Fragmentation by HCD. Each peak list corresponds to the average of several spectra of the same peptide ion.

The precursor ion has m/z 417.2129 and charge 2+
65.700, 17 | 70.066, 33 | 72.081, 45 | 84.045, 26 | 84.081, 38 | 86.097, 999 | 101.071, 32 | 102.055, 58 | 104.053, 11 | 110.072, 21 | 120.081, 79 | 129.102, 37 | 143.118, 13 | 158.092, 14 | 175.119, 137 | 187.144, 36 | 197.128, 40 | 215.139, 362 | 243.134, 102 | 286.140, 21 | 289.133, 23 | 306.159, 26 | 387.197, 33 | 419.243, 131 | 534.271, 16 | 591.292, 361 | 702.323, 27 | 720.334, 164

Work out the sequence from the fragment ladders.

A neutral mass of 832.411 Da follows from the precursor at m/z 417.2129 with charge 2+.

Starting from water plus a proton (19.018), the y series reads from the C-terminus:
y1 175.119: +156.101 = R
y2 306.159: +131.040 = M
y3 419.243: +113.084 = L/I
y4 534.271: +115.028 = D
y5 591.292: +57.021 = G
y6 720.334: +129.042 = E
What is left from the last y ion to MH+: 113.08 = L/I

The peptide in the match is LEGDLMR, at 832.411 Da by calculation. The steps do not tell L from I, so the letters chosen there are not shown by the ladders.

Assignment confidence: 99%
Labelled peaks: Imm-E-H2O 84.045; Imm-L/I 86.097; Imm-E 102.055; Imm-M 104.053; y1-NH3 158.092; y1 175.119; a2 215.139; b2 243.134; internal GDL 286.140; y2-NH3 289.133; y2 306.159; y3 419.243; y4 534.271; y5 591.292; y6-H2O 702.323; y6 720.334